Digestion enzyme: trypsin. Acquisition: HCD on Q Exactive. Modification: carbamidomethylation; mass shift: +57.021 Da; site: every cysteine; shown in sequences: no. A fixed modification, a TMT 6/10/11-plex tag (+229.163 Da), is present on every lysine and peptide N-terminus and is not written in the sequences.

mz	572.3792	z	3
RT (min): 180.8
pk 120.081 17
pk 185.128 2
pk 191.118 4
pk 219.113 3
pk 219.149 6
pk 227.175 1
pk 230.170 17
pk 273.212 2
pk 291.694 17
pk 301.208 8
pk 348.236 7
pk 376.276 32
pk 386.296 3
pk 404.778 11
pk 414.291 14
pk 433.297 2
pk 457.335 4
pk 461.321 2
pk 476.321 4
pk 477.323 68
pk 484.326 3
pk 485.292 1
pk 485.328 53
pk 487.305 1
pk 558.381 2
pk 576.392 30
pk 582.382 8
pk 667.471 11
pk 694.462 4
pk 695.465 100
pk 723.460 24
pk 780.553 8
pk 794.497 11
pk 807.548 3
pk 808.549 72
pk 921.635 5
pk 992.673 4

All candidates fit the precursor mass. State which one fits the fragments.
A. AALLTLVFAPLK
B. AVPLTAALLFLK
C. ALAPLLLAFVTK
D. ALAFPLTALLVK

(C)

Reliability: 99%
Explained peaks: 376.276: y1; 477.323: y2; 576.392: y3; 723.460: y4; 794.497: y5; 301.208: b1; 414.291: b2; 485.328: b3; 582.382: b4; 695.465: b5; 808.549: b6; 921.635: b7; 992.673: b8; 558.381: y3-H2O; 273.212: a1; 386.296: a2; 457.335: a3; 667.471: a5; 780.553: a6; 185.128: int. LA; 191.118: int. AF-CO; 219.113: int. AF; 227.175: int. LL; 120.081: imm(F); 230.170: whole tag